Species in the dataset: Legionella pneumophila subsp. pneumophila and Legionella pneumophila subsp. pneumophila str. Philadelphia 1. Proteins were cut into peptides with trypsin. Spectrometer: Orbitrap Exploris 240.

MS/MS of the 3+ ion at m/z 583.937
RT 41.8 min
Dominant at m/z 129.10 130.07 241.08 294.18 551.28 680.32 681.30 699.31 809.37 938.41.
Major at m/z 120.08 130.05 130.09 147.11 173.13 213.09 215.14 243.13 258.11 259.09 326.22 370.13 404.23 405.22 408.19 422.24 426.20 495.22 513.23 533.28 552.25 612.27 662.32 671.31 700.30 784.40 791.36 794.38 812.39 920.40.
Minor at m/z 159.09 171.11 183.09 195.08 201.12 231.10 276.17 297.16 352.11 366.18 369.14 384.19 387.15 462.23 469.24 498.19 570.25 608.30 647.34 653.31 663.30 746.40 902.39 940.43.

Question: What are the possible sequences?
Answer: [-17.0265]-QGKEWSLEEEEQFK
Probability: 99%
Next best: none

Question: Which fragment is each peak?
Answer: imm. F 120.08, y1-H2O 129.10, y1-NH3 130.09, y1 147.11, imm. W 159.09, int. SL-CO 173.13, int. SL 201.12, int. LE-CO 215.14, int. EE-CO 231.10, int. EE-H2O 241.08, int. LE 243.13, int. EQ 258.11, int. EE 259.09, y2-H2O 276.17, y2 294.18, b3 297.16, int. EEQ-H2O 369.14, int. EEQ 387.15, y3-H2O 404.23, y3-NH3 405.22, b4-H2O 408.19, y3 422.24, b4 426.20, y4 551.28, b5 612.27, y5-H2O 662.32, y5-NH3 663.30, a6 671.31, y5 680.32, b6-H2O 681.30, b6 699.31, a7 784.40, y6-H2O 791.36, b7-H2O 794.38, y6 809.37, b7 812.39, y7-H2O 920.40, y7 938.41

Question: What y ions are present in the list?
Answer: y1, y2, y3, y4, y5, y6 and y7.

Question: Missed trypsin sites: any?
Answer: It contains 1, located after K3.